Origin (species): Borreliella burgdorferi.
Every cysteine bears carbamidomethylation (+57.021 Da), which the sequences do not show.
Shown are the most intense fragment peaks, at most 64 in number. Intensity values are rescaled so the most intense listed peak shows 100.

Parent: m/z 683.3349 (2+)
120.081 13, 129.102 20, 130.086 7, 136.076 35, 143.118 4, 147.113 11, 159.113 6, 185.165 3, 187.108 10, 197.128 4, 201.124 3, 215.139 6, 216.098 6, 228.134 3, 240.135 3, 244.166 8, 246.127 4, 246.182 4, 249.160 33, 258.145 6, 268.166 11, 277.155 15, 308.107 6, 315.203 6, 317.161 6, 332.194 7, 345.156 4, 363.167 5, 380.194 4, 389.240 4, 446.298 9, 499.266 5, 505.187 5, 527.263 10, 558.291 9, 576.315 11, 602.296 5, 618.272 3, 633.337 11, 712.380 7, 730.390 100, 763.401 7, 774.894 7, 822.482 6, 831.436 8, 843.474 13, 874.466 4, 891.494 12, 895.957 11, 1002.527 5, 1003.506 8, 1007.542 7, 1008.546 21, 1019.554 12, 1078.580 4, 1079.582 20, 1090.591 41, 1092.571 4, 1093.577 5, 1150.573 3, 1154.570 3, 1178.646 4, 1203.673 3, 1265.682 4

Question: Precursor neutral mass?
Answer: A neutral mass of 1364.655 Da follows from (m/z − 1.00728) × 2.

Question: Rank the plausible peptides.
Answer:
1. GGTFCIPGPFGAGK | very high

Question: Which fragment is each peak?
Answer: 120.081 -> imm(F), 129.102 -> y1-H2O, 130.086 -> y1-NH3, 147.113 -> y1, 187.108 -> y2-NH3, 216.098 -> b3, 258.145 -> y3-NH3, 268.166 -> IPG internal, 332.194 -> y4, 345.156 -> b4-H2O, 363.167 -> b4, 505.187 -> b5-H2O, 527.263 -> PGPFGA internal, 576.315 -> y6, 618.272 -> b6-H2O, 633.337 -> y7, 730.390 -> y8, 843.474 -> y9, 1003.506 -> y10, 1150.573 -> y11

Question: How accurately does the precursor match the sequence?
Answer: m/z (calc) = 683.3346; error = +0.4 ppm.

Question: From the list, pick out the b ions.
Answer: b3 and b4.